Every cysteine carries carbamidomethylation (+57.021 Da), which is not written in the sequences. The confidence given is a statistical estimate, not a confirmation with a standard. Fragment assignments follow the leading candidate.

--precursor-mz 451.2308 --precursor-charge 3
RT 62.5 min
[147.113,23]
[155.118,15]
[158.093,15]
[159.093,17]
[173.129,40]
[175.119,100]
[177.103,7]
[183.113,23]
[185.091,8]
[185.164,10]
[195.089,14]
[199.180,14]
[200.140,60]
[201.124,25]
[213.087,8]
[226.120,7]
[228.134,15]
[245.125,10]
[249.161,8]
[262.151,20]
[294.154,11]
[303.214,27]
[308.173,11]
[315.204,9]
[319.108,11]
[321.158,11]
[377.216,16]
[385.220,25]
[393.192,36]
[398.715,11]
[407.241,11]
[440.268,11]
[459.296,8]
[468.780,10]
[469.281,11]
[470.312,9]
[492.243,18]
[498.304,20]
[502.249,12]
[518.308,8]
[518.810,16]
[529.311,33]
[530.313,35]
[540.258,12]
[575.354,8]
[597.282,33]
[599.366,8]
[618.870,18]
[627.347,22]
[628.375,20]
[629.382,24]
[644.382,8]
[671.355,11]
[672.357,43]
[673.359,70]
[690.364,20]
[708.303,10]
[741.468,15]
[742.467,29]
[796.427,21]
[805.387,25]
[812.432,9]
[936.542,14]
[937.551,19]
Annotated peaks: 175.12 -> y1 +R, 262.15 -> y2 +S, 393.19 -> y3 +M, 540.26 -> y4 +F, 597.28 -> y5 +G, 385.22 -> b3 +LRD, 498.30 -> b4 +L, 627.35 -> b5 +E, 812.43 -> b7 +QG, 158.09 -> y1-NH3, 245.13 -> y2-NH3, 470.31 -> a4
Candidate sequences: {"LRDLEQGFMSR": 0.99}
Modified residues: none
Formula: C57H94N18O18S
Mass error: -0.6 ppm
Share of listed intensity explained: 25%
Cleavages seen: 8 of 10
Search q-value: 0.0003
Neutral mass: 1350.671 Da
Order taken from the database: L1-D3

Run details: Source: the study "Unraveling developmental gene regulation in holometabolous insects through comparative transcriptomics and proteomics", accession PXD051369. The sample derives from Bombyx mori. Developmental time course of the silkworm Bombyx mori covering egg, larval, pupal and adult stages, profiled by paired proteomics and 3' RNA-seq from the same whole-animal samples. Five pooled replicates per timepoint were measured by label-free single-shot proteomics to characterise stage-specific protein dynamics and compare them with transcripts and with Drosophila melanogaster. The protease used was trypsin. Spectra were recorded on Orbitrap Exploris 480 using HCD fragmentation.